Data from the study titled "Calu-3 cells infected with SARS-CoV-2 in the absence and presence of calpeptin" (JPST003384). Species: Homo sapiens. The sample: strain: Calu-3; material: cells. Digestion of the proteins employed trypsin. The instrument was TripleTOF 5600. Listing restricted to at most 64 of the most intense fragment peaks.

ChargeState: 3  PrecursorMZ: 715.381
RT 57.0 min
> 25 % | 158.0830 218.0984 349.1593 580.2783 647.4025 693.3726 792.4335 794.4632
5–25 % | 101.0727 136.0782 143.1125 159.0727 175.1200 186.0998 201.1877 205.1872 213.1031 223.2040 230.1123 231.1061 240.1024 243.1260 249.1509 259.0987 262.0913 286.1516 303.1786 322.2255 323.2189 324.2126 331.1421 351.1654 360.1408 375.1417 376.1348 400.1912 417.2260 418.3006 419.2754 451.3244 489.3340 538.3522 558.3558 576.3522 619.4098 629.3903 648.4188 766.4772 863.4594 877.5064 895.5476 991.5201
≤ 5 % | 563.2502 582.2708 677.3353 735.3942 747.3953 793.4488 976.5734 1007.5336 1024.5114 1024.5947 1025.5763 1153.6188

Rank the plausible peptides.
[+304.2054]-LASAFTEEQAVLYNQR - very strong, 99%

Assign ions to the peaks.
136.08: immonium Y; 175.12: y1; 230.11: internal ASA; 286.15: y2-NH3; 303.18: y2; 360.14: internal TEE; 400.19: y3-NH3; 417.23: y3; 418.30: b1; 489.33: b2; 558.36: b3-H2O; 563.25: y4-NH3; 580.28: y4; 619.41: a4; 629.39: b4-H2O; 647.40: b4; 693.37: y5; 766.48: a5; 792.43: y6; 794.46: b5; 863.46: y7; 877.51: b6-H2O; 991.52: y8; 1153.62: b8

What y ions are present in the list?
y1, y2, y3, y4, y5, y6, y7 and y8.